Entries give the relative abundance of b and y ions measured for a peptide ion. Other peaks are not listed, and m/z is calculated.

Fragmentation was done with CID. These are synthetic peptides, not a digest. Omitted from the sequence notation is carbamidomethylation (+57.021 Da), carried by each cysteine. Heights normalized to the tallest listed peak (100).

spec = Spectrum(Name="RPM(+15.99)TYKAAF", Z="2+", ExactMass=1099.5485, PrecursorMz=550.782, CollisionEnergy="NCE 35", moz=np.array([944.455, 935.477, 864.440, 847.402, 793.403, 665.308, 502.244, 468.242, 436.255, 432.723, 424.205, 401.197, 397.205, 308.160, 254.161, 237.123, 166.086]), intensity=np.array([1, 2, 18, 1, 34, 27, 4, 100, 25, 52, 72, 13, 6, 3, 5, 9, 7]), assignment=["y8", "b8", "b7", "y7", "b6", "b5", "b4", "b8²⁺", "y4", "b7²⁺", "y7²⁺", "b3", "b6²⁺", "y3", "b2", "y2", "y1"])

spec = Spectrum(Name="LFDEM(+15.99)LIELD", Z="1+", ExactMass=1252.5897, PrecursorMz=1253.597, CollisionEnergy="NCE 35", moz=np.array([1120.559, 1007.475, 878.418, 765.349, 749.375, 652.265, 505.229, 489.255]), intensity=np.array([100, 56, 33, 13, 2, 3, 1, 2]), assignment=["b9", "b8", "y7", "b6", "y6", "b5", "b4", "y4"])

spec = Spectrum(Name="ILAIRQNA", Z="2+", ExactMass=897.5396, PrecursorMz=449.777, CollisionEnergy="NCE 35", moz=np.array([785.463, 695.456, 672.379, 601.342, 567.398, 488.258, 411.297, 405.253, 393.235, 348.232, 336.693, 332.156, 298.213, 227.175]), intensity=np.array([5, 3, 100, 16, 3, 14, 5, 8, 6, 1, 4, 2, 11, 37]), assignment=["y7", "b6", "y6", "y5", "b5", "y4", "b4", "b7²⁺", "y7²⁺", "b6²⁺", "y6²⁺", "y3", "b3", "b2"])

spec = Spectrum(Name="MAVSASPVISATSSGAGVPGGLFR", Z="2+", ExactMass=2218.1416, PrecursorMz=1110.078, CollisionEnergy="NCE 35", moz=np.array([1759.934, 1672.902, 1575.849, 1573.789, 1476.781, 1474.721, 1417.699, 1363.696, 1346.662, 1289.641, 1276.664, 1205.627, 1104.580, 1017.548, 1014.529, 1009.039, 959.505, 943.492, 930.516, 873.494, 856.460, 802.457, 745.436, 743.376, 646.367, 547.254]), intensity=np.array([5, 16, 2, 41, 7, 3, 5, 23, 1, 2, 7, 9, 3, 7, 2, 2, 2, 1, 9, 3, 5, 14, 4, 2, 100, 2]), assignment=["y19", "y18", "y17", "b18", "y16", "b17", "b16", "y15", "b15", "b14", "y14", "y13", "y12", "y11", "b11", "y22²⁺", "y21²⁺", "b10", "y10", "y9", "b9", "y8", "y7", "b8", "y6", "b6"])

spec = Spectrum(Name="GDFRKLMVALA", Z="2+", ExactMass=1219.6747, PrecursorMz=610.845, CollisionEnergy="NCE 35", moz=np.array([1018.550, 947.513, 901.565, 848.445, 717.404, 582.334, 566.321, 524.820, 509.779, 504.285, 476.225, 474.260, 451.286, 424.726, 274.176, 203.139]), intensity=np.array([6, 13, 4, 9, 6, 6, 56, 100, 15, 2, 4, 9, 3, 3, 2, 4]), assignment=["b9", "b8", "y8", "b7", "b6", "y10²⁺", "b10²⁺", "y9²⁺", "b9²⁺", "y5", "b4", "b8²⁺", "y8²⁺", "b7²⁺", "y3", "y2"])

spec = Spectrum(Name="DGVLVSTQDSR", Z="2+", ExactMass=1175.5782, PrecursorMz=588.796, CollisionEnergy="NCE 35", moz=np.array([1002.474, 915.442, 905.469, 800.415, 792.385, 693.316, 672.356, 606.284, 571.309, 531.283, 505.237, 502.772, 484.277, 453.238, 385.208, 377.178, 272.124, 262.151]), intensity=np.array([2, 6, 39, 5, 46, 100, 2, 16, 20, 1, 8, 4, 54, 10, 24, 6, 22, 5]), assignment=["b10", "b9", "y8", "b8", "y7", "y6", "b7", "y5", "b6", "y10²⁺", "y4", "y9²⁺", "b5", "y8²⁺", "b4", "y3", "b3", "y2"])